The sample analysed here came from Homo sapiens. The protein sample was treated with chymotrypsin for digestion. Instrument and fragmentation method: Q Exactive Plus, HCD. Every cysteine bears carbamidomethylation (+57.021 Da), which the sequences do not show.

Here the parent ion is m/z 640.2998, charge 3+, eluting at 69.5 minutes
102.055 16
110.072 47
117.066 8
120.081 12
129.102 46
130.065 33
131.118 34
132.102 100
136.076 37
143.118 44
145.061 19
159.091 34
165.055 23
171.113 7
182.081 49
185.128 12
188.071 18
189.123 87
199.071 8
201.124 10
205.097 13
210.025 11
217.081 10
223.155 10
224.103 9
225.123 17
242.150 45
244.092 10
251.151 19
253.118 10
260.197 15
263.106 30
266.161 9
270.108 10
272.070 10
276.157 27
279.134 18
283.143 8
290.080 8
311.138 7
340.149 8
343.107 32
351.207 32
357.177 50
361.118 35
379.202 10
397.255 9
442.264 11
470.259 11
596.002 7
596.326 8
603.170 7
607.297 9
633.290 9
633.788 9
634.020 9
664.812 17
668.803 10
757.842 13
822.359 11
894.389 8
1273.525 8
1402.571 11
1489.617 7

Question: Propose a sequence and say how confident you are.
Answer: LQDIKKPDCDDWESGL
Certainty: 0.99
Close rivals: none

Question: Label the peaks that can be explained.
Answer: 102.06 = imm(E), 132.10 = y1+, 159.09 = imm(W), 171.11 = y2-H2O+, 189.12 = y2+, 225.12 = b2-NH3+, 242.15 = b2+, 276.16 = y3+, 340.15 = b3-NH3+, 357.18 = b3+, 442.26 = a4+, 470.26 = b4+, 603.17 = int PDCDD, 607.30 = b10++, 664.81 = b11++, 757.84 = b12++, 894.39 = b15++